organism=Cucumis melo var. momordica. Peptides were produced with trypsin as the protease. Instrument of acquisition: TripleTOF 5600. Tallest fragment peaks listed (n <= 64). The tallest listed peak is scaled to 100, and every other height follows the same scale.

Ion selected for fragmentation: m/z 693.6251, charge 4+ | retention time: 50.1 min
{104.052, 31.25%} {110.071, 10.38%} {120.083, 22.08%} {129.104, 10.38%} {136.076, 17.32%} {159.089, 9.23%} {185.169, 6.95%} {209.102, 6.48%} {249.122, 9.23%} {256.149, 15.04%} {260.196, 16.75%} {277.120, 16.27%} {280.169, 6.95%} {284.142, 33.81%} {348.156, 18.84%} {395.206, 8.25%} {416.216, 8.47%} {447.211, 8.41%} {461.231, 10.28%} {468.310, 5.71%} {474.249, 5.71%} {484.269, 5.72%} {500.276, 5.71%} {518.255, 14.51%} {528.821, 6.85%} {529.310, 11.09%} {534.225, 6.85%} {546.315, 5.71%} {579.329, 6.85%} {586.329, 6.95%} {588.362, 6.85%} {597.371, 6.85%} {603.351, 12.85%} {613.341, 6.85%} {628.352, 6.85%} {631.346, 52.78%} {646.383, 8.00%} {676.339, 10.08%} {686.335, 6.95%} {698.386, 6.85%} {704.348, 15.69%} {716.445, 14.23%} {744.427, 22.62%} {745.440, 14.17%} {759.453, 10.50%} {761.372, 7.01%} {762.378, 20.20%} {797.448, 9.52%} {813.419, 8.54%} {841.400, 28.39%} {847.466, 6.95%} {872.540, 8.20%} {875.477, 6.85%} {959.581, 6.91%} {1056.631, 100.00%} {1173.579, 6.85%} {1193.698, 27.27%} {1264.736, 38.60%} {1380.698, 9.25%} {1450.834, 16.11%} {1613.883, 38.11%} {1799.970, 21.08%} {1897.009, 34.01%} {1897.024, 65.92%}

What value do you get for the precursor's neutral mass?
2770.471 Da; that is (m/z − 1.00728) times 4.

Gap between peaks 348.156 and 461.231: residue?
That is a gap of 113.075, so it matches leucine or isoleucine (L/I) (residue mass 113.084).

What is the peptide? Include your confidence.
FEALLGLMPWYSVAHPSLIESAVIK (0.99)

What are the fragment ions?
imm M: 104.052
imm H: 110.071
imm F: 120.083
y1-H2O: 129.104
imm Y: 136.076
imm W: 159.089
internal AH: 209.102
a2: 249.122
y2: 260.196
b2: 277.120
internal PW: 284.142
b3: 348.156
internal SVAH: 395.206
b4: 461.231
y10^2: 528.821
a6: 603.351
b6-H2O: 613.341
b6: 631.346
y6: 646.383
b7: 744.427
y7: 759.453
y8: 872.540
b8: 875.477
y9: 959.581
y10: 1056.631
y11: 1193.698
y12: 1264.736
y14: 1450.834
y15: 1613.883
y16: 1799.970
y17: 1897.024

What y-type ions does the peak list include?
y2, y6, y7, y8, y9, y10, y11, y12, y14, y15, y16 and y17.